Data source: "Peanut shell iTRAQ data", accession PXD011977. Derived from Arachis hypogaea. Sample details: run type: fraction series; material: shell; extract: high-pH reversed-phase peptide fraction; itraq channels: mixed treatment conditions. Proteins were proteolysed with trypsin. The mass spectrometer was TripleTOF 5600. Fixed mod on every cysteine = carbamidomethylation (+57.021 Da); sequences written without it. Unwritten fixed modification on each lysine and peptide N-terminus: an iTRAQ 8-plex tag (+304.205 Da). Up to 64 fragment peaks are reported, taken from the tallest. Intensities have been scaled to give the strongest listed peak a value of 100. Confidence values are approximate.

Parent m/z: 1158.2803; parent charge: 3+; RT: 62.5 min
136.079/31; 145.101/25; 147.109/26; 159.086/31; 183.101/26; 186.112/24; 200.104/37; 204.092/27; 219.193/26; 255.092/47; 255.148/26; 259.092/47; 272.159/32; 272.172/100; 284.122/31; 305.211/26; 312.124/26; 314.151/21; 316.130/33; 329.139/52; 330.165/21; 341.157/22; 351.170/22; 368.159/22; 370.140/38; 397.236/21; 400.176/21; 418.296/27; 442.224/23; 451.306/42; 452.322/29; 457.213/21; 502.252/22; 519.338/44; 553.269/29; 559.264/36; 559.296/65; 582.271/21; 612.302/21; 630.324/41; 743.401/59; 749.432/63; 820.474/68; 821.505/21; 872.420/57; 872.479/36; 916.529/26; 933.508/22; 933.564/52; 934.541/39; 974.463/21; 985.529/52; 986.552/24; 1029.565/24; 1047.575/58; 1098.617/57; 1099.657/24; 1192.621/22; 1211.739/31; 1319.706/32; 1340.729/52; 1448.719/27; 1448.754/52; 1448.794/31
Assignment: TLTEALNSGQEATAQEALELLIELAGTEPR
Reliability: high
Lower-ranked matches: n/a
Modified residues: only the fixed ones; Elemental formula: C142[13C]7H250N39[15N]O54; Error: -1.7 ppm; Share of listed intensity explained: 51%; Bond coverage: 17 of 29; Residues the ladder does not order: T1-L2, T3-E4, S8-Q10, A12-L18, T27-E28, P29-R30
Marked peaks: 200.10 -> internal-AQ | 255.15 -> y2-NH3 | 272.17 -> y2 | 305.21 -> intact tag | 329.14 -> internal-QEA | 400.18 -> internal-AQEA | 442.22 -> internal-QEAL | 502.25 -> y4 | 519.34 -> b2 | 559.30 -> y5 | 612.30 -> y6-H2O | 630.32 -> y6 | 743.40 -> y7 | 749.43 -> b4 | 820.47 -> b5 | 872.42 -> y8 | 933.56 -> b6 | 985.53 -> y9 | 1029.57 -> b7-H2O | 1047.58 -> b7 | 1098.62 -> y10 | 1211.74 -> y11 | 1319.71 -> b10 | 1340.73 -> y12 | 1448.75 -> b11